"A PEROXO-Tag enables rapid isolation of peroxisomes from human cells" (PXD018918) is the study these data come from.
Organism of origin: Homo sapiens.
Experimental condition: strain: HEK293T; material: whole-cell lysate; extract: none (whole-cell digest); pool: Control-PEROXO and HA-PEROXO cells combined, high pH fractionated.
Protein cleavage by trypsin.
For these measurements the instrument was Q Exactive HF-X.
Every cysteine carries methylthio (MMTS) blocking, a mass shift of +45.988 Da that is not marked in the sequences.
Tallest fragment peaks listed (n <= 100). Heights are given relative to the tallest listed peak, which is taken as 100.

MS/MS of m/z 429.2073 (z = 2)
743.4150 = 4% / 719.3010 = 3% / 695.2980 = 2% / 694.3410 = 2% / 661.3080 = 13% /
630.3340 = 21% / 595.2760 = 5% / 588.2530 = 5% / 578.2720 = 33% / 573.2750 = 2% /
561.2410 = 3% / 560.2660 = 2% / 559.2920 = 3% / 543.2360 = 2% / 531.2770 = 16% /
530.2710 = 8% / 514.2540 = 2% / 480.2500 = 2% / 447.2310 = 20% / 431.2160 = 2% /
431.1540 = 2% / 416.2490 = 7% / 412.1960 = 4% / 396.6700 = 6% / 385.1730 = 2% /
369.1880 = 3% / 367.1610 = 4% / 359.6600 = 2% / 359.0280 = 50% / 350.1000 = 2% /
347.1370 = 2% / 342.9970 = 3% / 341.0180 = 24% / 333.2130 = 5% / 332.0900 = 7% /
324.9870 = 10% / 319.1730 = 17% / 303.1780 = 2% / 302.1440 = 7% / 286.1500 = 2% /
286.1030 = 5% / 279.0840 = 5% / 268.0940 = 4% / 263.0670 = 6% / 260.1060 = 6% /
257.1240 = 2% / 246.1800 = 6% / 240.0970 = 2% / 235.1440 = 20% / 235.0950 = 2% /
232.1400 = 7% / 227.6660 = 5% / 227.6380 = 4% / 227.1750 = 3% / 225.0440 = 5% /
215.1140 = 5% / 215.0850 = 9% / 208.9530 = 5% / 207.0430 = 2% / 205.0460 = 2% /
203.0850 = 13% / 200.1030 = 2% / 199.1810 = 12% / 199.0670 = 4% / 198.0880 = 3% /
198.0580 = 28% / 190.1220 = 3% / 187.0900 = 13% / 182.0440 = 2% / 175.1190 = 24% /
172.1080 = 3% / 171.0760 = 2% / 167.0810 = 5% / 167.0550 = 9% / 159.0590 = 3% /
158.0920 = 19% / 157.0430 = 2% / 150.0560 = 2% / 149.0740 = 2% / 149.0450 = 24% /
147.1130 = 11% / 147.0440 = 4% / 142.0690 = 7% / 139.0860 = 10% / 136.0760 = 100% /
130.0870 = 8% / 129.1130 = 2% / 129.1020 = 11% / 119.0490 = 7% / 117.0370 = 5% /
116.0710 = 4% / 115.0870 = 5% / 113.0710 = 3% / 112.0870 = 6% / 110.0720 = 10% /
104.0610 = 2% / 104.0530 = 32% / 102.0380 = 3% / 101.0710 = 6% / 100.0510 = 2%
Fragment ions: 147.1130 y1, 246.1800 y2, 333.2130 y3, 480.2500 y4, 595.2760 y5, 694.3410 y6, 129.1020 y1-H2O, 130.0870 y1-NH3, 416.2490 y4-CH4SO, 531.2770 y5-CH4SO, 235.1440 a2, 332.0900 internal-DM[Oxidation]S-H2O, 350.1000 internal-DM[Oxidation]S, 104.0530 imm M, 136.0760 imm Y
Assignment: YVDM[Oxidation]SVK
Match confidence: very strong, 99%
Elemental formula: C37H60N8O13S | Calculated mass: 856.4001 Da | Cleavages seen: 6 of 6